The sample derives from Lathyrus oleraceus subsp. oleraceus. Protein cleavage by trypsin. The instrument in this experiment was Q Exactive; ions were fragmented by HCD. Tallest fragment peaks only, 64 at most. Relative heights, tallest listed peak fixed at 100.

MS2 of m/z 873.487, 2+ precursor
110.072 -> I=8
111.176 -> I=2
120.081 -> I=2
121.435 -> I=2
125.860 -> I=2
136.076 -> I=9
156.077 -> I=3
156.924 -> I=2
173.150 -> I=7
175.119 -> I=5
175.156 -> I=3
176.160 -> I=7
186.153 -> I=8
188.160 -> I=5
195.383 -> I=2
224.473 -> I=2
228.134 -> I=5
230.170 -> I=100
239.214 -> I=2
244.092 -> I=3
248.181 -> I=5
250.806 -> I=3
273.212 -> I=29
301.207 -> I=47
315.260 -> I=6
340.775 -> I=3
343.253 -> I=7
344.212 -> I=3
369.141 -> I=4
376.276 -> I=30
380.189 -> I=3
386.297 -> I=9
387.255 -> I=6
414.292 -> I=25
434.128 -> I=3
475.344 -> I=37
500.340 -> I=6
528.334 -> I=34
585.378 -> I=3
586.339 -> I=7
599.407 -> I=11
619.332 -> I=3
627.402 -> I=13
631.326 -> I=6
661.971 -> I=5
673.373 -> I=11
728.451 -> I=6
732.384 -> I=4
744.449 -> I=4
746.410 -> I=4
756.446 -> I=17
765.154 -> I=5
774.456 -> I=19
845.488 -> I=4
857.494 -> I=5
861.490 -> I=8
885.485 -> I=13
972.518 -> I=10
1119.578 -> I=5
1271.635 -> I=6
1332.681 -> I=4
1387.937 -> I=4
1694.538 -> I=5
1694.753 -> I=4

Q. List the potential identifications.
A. [+229.1629]-ALNVEESPSDVK[+229.1629], probability 99%

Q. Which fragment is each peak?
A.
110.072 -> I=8 [unassigned]
111.176 -> I=2 [unassigned]
120.081 -> I=2 [unassigned]
121.435 -> I=2 [unassigned]
125.860 -> I=2 [unassigned]
136.076 -> I=9 [unassigned]
156.077 -> I=3 [unassigned]
156.924 -> I=2 [unassigned]
173.150 -> I=7 [unassigned]
175.119 -> I=5 [unassigned]
175.156 -> I=3 [unassigned]
176.160 -> I=7 [unassigned]
186.153 -> I=8 [unassigned]
188.160 -> I=5 [unassigned]
195.383 -> I=2 [unassigned]
224.473 -> I=2 [unassigned]
228.134 -> I=5 [internal-LN]
230.170 -> I=100 [cleaved tag]
239.214 -> I=2 [unassigned]
244.092 -> I=3 [unassigned]
248.181 -> I=5 [unassigned]
250.806 -> I=3 [unassigned]
273.212 -> I=29 [a1]
301.207 -> I=47 [b1]
315.260 -> I=6 [unassigned]
340.775 -> I=3 [unassigned]
343.253 -> I=7 [unassigned]
344.212 -> I=3 [unassigned]
369.141 -> I=4 [unassigned]
376.276 -> I=30 [y1]
380.189 -> I=3 [unassigned]
386.297 -> I=9 [a2]
387.255 -> I=6 [unassigned]
414.292 -> I=25 [b2]
434.128 -> I=3 [unassigned]
475.344 -> I=37 [y2]
500.340 -> I=6 [a3]
528.334 -> I=34 [b3]
585.378 -> I=3 [unassigned]
586.339 -> I=7 [unassigned]
599.407 -> I=11 [a4]
619.332 -> I=3 [unassigned]
627.402 -> I=13 [b4]
631.326 -> I=6 [unassigned]
661.971 -> I=5 [unassigned]
673.373 -> I=11 [unassigned]
728.451 -> I=6 [a5]
732.384 -> I=4 [unassigned]
744.449 -> I=4 [unassigned]
746.410 -> I=4 [unassigned]
756.446 -> I=17 [b5]
765.154 -> I=5 [unassigned]
774.456 -> I=19 [y5]
845.488 -> I=4 [unassigned]
857.494 -> I=5 [a6]
861.490 -> I=8 [y6]
885.485 -> I=13 [b6]
972.518 -> I=10 [b7]
1119.578 -> I=5 [y8]
1271.635 -> I=6 [b10]
1332.681 -> I=4 [y10]
1387.937 -> I=4 [unassigned]
1694.538 -> I=5 [unassigned]
1694.753 -> I=4 [unassigned]